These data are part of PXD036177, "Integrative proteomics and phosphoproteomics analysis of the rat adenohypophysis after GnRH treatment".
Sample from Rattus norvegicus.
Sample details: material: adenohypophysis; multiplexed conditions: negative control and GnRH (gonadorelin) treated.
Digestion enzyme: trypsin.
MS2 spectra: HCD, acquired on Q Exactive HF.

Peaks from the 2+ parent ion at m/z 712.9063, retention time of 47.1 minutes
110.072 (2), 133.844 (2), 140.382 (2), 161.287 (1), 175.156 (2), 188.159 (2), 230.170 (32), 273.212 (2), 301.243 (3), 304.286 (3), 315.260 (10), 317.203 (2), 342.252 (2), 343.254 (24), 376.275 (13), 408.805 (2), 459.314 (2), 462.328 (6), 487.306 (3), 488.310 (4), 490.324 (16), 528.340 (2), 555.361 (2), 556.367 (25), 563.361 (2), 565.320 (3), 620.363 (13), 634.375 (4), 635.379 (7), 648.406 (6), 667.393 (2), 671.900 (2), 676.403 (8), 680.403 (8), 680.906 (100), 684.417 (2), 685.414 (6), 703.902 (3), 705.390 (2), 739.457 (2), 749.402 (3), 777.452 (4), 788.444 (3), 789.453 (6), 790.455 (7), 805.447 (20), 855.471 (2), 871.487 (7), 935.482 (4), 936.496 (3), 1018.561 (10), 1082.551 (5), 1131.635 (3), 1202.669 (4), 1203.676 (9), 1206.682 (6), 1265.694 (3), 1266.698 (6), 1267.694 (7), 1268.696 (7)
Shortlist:
  (+229.16)-LFWEPM(+15.99)K(+229.16) 99%
Modified residues: a TMT 6/10/11-plex tag on the N-terminus, oxidation on M6 and a TMT 6/10/11-plex tag on K7
Elemental formula: C63[13C]8H107N11[15N]2O15S
Calculated monoisotopic mass: 1423.7939 Da
Mass error: +2.9 ppm
Cleavages seen: 5 of 6
Source protein: Glutathione peroxidase 3 (Gpx3, P23764)
Protein positions: 169-175
Residues the ladder does not order: P5-M6
Interpreted peaks: 680.906 = parent-CH4SO++; 230.170 = tag ion; 556.367 = y3-CH4SO; 343.254 = b1; 805.447 = b4; 490.324 = b2; 376.275 = y1; 620.363 = y3; 1018.561 = y6-CH4SO; 315.260 = a1; 676.403 = b3; 871.487 = y5-CH4SO; 462.328 = a2; 648.406 = a3; 1082.551 = y6; 935.482 = y5; 777.452 = a4; 749.402 = y4; 703.902 = parent-H2O++; 459.314 = y2-CH4SO